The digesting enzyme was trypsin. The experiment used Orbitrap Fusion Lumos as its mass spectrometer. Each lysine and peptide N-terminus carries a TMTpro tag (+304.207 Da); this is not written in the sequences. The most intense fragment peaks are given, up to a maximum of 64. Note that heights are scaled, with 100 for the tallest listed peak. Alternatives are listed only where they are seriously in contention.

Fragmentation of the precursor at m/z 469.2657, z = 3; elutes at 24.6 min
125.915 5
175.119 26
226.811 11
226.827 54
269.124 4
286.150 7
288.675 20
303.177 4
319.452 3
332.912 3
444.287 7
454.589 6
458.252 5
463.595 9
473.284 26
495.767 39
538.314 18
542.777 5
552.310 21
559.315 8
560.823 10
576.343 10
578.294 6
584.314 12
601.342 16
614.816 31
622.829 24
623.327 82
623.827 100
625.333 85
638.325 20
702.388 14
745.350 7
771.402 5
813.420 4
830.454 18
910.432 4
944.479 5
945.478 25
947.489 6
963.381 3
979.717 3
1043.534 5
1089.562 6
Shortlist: {"RDQTQGLQR": "99%"}
Modified residues: only the fixed ones
Elemental formula: C51[13C]7H101N19[15N]2O19
Theoretical neutral mass: 1404.7758 Da
Precursor mass error: -0.4 ppm
Matched intensity: 34%
Bond coverage: 8 of 8
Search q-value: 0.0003
Neutral mass: 1404.775 Da
Assigned peaks:
495.767	b_6++
473.284	y_4
175.119	y_1
945.478	y_8
552.310	b_7++
288.675	b_2++
830.454	y_7
601.342	y_5
702.388	y_6
584.314	y_5-NH3
576.343	b_2
463.595	p-NH3+++
559.315	b_2-NH3
286.150	y_2-NH3
458.252	b_5-H2O++
303.177	y_2
813.420	y_7-NH3